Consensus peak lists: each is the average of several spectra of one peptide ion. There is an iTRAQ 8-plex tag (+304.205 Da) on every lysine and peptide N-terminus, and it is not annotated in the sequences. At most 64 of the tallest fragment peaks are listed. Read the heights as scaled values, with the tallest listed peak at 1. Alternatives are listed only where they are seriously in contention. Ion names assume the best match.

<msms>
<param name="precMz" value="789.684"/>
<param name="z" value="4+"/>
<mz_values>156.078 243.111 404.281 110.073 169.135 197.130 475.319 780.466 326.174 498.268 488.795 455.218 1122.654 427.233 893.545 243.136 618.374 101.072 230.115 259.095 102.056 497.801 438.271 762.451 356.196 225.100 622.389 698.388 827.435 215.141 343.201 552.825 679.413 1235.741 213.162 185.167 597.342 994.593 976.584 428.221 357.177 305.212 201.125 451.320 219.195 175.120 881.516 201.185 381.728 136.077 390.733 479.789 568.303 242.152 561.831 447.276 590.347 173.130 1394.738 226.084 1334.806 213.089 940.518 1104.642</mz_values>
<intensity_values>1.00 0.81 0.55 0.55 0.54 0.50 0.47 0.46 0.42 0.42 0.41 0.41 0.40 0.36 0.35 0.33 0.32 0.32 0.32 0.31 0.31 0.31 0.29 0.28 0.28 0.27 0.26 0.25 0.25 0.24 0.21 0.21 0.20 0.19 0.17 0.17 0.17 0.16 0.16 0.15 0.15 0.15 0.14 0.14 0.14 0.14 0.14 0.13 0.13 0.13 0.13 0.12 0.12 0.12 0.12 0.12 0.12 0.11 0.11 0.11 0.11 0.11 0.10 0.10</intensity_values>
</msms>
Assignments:
156.078  y1
243.111  y2
356.196  y3
427.233  y4
498.268  y5
597.342  y6
698.388  y7
827.435  y8
940.518  y9
1394.738  y13
404.281  b1
475.319  b2
622.389  b3
679.413  b4
780.466  b5
893.545  b6
994.593  b7
1122.654  b8
1235.741  b9
1334.806  b10
225.100  y2-H2O
762.451  b5-H2O
976.584  b7-H2O
1104.642  b8-H2O
169.135  int PV-CO
173.130  int TV-CO
185.167  int LV-CO
197.130  int PV
201.125  int TV
213.162  int LV
215.141  int TL
230.115  int TQ
242.152  int QL
243.136  int LE
259.095  int EE
326.174  int PVE
343.201  int LTQ
357.177  int LEN
428.221  int LENA
455.218  int PVEE
568.303  int PVEEI
101.072  imm. Q
102.056  imm. E
110.073  imm. H
305.212  whole tag
Leading candidate: VAFGTLTQLVLENAPVEEIETVAALSH, 0.99
Modifications: only the fixed ones | Chemical formula: C135[13C]7H231N34[15N]O45 | Calculated mass: 3154.7068 Da | Intensity explained: 80% | Backbone bonds with an ion: 20 of 26 | Order not shown by the fragments: L11-A14, P15-E18

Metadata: This sample is of Escherichia coli origin. The peptide ions were fragmented by HCD.